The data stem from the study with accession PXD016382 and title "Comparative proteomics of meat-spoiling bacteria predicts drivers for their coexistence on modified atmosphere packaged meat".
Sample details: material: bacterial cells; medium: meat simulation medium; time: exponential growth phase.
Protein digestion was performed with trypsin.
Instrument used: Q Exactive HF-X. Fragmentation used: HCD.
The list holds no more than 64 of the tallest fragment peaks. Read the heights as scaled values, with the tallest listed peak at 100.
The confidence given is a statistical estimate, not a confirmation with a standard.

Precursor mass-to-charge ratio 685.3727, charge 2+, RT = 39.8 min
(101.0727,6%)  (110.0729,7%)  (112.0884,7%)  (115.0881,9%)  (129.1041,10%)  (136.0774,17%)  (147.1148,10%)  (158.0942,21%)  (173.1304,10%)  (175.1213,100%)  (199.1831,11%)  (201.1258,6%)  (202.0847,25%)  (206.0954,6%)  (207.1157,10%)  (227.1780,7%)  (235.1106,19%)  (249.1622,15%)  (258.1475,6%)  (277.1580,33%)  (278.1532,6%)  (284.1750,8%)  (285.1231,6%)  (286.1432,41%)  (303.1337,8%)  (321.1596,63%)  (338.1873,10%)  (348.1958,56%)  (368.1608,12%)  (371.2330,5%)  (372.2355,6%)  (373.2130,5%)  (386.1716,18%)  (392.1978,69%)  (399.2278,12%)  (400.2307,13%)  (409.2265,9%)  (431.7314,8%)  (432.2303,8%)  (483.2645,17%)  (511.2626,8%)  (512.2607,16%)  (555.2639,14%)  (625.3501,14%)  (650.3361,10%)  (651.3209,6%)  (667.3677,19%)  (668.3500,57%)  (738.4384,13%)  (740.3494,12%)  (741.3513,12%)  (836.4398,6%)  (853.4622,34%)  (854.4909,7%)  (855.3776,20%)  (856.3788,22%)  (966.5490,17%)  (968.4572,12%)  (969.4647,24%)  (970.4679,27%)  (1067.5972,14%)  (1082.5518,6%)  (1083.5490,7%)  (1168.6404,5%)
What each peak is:
110.0729: immonium H
129.1041: y1-H2O
147.1148: y1
202.0847: b2
284.1750: y2
285.1231: b3-H2O
303.1337: b3
386.1716: b4-H2O
512.2607: y4
625.3501: y5
738.4384: y6
836.4398: y7-NH3
853.4622: y7
966.5490: y8
1067.5972: y9
1168.6404: y10
Best hit: SNTTIDLLNNHK [good, 90%]
Calculated mass: 1368.6997 Da
Error: +22.7 ppm
Bonds covered: 9 of 11
Order taken from the database: S1-N2